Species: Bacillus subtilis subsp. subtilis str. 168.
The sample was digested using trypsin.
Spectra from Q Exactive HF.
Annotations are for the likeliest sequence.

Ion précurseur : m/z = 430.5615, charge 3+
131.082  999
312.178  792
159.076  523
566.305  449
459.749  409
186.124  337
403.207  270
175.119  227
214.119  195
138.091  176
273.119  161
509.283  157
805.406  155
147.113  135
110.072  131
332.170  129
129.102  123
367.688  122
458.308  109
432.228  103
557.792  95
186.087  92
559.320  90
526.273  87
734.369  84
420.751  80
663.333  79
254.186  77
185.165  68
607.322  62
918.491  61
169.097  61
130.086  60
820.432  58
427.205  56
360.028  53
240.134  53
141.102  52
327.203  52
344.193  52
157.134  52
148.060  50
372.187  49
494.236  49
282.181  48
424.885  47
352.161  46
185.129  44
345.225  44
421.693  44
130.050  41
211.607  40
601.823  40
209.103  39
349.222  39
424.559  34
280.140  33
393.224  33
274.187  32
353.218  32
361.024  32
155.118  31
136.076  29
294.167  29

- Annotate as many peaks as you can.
  110.072: H immonium | 131.082: a2 | 157.134: internal IA-CO | 159.076: b2 | 175.119: y1 | 185.129: internal IA | 186.087: internal AN | 186.124: internal NV-CO | 209.103: internal AH | 214.119: internal NV | 273.119: b3 | 280.140: internal AAH | 294.167: y2-H2O | 312.178: y2 | 327.203: internal NVI | 332.170: y5^2 | 344.193: a4 | 352.161: internal HVD | 367.688: y6^2 | 372.187: b4 | 393.224: internal IAAH | 403.207: y7^2 | 424.559: prec-H2O^3 | 424.885: prec-NH3^3 | 427.205: y3 | 459.749: y8^2 | 509.283: y9^2 | 526.273: y4 | 557.792: y10-NH3^2 | 566.305: y10^2 | 601.823: y11^2 | 663.333: y5 | 734.369: y6 | 805.406: y7 | 918.491: y8

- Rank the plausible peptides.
  1. SANVIAAHVDHR, firm

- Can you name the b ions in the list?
  b2, b3 and b4.

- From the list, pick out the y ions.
  y1, y2, y3, y4, y5, y6, y7, y8, y9, y10 and y11.

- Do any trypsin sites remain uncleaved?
  Missed cleavages: none.